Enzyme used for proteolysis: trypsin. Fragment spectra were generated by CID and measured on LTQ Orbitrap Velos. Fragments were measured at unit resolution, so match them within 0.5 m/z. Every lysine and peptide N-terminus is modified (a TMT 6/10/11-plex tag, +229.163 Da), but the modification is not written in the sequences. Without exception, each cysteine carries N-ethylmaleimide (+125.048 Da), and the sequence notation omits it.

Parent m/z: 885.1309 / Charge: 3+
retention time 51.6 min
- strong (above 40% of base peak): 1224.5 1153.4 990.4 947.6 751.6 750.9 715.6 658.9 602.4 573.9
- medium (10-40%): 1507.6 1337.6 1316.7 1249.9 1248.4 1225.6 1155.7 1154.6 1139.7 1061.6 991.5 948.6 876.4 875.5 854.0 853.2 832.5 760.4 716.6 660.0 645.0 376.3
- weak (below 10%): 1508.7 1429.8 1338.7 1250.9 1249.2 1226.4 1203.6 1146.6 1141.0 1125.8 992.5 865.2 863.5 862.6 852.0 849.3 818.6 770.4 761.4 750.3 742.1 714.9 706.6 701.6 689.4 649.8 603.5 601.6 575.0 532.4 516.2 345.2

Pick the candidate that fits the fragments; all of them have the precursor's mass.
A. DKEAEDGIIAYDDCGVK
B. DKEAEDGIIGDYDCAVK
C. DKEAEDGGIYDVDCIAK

A, DKEAEDGIIAYDDCGVK. Matched b and y ions by option: 25 for A, 17 for B and 12 for C.

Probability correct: 0.99
Identified fragments: [(376.3, "y1"), (532.4, "y3"), (760.4, "y4"), (875.5, "y5"), (990.4, "y6"), (1153.4, "y7"), (1224.5, "y8"), (1337.6, "y9"), (1507.6, "y11"), (770.4, "y16^3+"), (345.2, "b1"), (516.2, "b5^2+"), (1146.6, "b6"), (573.9, "b6^2+"), (1203.6, "b7"), (602.4, "b7^2+"), (1316.7, "b8"), (658.9, "b8^2+"), (1429.8, "b9"), (715.6, "b9^2+"), (750.9, "b10^2+"), (832.5, "b11^2+"), (947.6, "b13^2+"), (1061.6, "b14^2+"), (1139.7, "b16^2+"), (649.8, "b8-H2O^2+"), (761.4, "y4 iso1"), (991.5, "y6 iso1"), (1154.6, "y7 iso1"), (1225.6, "y8 iso1"), (1338.7, "y9 iso1"), (1508.7, "y11 iso1")]